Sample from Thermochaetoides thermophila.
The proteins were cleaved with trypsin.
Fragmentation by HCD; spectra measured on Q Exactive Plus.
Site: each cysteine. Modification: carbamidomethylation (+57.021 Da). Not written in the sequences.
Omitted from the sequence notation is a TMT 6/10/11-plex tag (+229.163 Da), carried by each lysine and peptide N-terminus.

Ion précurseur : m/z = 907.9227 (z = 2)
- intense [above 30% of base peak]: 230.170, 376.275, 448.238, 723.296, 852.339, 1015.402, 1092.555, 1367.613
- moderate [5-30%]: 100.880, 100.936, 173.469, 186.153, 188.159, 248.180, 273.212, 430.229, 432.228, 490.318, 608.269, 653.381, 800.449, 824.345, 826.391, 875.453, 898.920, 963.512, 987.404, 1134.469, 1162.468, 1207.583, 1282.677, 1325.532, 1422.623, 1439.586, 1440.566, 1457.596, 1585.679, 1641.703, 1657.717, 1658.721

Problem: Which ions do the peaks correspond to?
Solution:
tag ion	230.170
b1	448.238
b3	723.296
y8	1367.613
y1	376.275
y6	1092.555
b4	852.339
b5	1015.402
precursor-H2O^2+	898.920
y3	653.381
b6	1162.468
y4	800.449
y2	490.318
y5	963.512
b7	1325.532
y7	1207.583
a6	1134.469
a5	987.404
a4	824.345
b2	608.269
b8	1439.586

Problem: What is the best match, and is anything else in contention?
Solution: W[+31.9898]CDEYFYNK (prob. 0.90)